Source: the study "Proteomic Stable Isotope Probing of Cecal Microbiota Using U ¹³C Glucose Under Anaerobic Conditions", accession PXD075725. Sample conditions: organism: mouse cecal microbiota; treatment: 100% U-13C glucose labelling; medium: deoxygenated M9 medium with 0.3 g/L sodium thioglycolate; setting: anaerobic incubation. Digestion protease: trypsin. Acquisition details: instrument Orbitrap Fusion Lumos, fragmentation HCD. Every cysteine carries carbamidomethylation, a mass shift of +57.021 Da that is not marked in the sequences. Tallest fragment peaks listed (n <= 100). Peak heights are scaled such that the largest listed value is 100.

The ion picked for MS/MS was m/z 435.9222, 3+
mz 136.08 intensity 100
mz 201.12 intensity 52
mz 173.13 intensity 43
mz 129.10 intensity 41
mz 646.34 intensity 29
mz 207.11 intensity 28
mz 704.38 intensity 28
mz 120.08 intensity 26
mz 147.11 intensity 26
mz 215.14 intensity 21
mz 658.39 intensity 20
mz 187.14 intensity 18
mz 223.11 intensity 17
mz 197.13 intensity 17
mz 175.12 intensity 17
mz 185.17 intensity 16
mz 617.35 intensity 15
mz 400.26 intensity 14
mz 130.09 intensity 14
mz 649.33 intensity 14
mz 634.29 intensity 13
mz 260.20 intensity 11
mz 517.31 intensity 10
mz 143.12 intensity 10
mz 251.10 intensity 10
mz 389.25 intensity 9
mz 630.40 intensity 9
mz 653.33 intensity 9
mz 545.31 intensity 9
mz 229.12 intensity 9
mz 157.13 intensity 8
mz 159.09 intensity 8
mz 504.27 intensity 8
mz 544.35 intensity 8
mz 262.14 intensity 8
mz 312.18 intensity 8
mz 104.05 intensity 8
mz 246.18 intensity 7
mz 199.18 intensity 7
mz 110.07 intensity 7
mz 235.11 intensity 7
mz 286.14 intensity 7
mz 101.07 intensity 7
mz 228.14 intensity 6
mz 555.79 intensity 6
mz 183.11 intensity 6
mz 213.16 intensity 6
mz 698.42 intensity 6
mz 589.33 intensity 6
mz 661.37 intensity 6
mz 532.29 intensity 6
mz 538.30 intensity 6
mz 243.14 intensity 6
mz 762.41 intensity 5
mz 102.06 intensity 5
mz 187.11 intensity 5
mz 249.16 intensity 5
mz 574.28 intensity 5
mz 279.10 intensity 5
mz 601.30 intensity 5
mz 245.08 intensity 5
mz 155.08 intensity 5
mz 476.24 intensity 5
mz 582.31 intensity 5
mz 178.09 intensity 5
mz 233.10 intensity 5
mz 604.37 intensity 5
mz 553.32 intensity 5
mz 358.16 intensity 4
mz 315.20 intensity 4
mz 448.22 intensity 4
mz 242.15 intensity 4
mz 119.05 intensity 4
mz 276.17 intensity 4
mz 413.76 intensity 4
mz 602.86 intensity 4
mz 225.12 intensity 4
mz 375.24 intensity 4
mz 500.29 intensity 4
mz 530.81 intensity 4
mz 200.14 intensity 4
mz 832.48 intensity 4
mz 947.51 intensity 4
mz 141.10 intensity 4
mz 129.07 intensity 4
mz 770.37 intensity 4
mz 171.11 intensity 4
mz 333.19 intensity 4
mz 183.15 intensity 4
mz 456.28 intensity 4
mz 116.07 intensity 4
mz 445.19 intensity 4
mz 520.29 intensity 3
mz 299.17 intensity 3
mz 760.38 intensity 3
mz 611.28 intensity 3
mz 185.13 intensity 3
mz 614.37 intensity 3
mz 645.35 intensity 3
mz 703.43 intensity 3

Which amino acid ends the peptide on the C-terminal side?
K (lysine).

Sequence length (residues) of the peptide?
Residue count: 11.

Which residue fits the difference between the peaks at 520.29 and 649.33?
The residue matching the gap of 129.04 is glutamate (E), residue mass 129.04.

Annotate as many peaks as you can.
[(147.11, "y1 +K"), (246.18, "y2 +V"), (173.13, "y3 2+ +V"), (544.35, "y5 +AQ"), (553.32, "y9 2+"), (602.86, "y10 2+ +V"), (201.12, "b2 +TV"), (520.29, "b4 +RY"), (649.33, "b5 +E"), (762.41, "b6 +L"), (129.10, "y1-H2O"), (130.09, "y1-NH3"), (456.28, "y4-NH3"), (183.11, "b2-H2O"), (299.17, "int AQV"), (101.07, "Q immonium"), (102.06, "E immonium"), (136.08, "Y immonium")]

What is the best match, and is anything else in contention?
TVRYELAQVVK [confident]

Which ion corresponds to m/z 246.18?
The peak at m/z 246.18 is the ion y2, which here means the last 2 residues (VK), charge 1+.

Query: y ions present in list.
y1, y2, y3, y5, y9 and y10.

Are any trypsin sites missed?
The missed-cleavage count is 1, with no cut after R3.